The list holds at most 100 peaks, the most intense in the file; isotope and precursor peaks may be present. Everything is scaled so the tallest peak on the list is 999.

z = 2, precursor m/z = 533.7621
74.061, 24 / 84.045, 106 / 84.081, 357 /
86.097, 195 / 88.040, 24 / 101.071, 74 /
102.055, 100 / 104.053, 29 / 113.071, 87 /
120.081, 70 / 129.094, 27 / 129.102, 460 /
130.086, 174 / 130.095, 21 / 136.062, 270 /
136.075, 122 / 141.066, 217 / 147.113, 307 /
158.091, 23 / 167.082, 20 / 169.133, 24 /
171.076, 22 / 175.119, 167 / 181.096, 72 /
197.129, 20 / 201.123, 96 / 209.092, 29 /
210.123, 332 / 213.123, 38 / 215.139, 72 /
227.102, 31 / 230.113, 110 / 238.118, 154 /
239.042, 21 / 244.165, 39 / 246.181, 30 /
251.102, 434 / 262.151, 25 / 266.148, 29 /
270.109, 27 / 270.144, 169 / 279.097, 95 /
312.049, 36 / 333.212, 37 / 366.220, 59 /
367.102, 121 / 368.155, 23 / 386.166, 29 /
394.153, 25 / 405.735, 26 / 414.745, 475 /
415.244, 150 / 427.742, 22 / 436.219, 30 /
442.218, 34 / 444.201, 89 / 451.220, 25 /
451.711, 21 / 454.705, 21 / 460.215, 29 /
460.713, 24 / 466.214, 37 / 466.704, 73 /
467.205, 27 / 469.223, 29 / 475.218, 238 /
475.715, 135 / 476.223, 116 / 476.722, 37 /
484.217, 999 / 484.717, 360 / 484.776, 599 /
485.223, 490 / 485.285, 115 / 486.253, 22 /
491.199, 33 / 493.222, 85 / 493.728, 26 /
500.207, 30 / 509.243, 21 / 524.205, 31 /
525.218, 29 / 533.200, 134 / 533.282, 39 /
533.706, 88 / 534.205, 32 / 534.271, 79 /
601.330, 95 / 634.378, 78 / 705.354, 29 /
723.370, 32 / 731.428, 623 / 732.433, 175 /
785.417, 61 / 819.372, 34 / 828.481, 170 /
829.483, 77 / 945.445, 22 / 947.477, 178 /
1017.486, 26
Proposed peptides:
  GT[+79.9663]PPSTLSVK (confidence 0.99)
PTMs: phosphorylation on T2
Monoisotopic mass: 1065.5107 Da
Bonds covered: 6 of 9
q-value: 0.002
Protein match: High mobility group nucleosome-binding domain-containing protein 3 (HMGN3, A0A1D5QS05)
Neutral mass: 1065.510 Da
Residues whose order the peaks leave open: G1-T2, S5-L7
Marked peaks:
- 74.061: imm. T
- 84.081: imm. K-NH3
- 86.097: imm. L/I
- 129.102: y1-H2O
- 130.086: y1-NH3
- 141.066: b2-H3PO4
- 147.113: y1
- 238.118: b3-H3PO4
- 239.042: b2
- 246.181: y2
- 333.212: y3
- 366.220: y7 2+
- 405.735: y8-H2O 2+
- 414.745: y8 2+
- 415.244: y8 2+ isotope
- 484.776: precursor-H3PO4 2+
- 486.253: int PSTLS
- 634.378: y6
- 723.370: b8-H3PO4
- 731.428: y7
- 732.433: y7 isotope
- 828.481: y8
- 829.483: y8 isotope

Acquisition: Species listed for the study: Macaca mulatta and Rattus norvegicus. Sample conditions: material: dorsolateral prefrontal cortex; time: 15.5 years of age; age group: young; extract: heat-stable fraction, TiO2 phosphopeptide enrichment. For digestion, trypsin was used. Analysis was carried out on Q Exactive.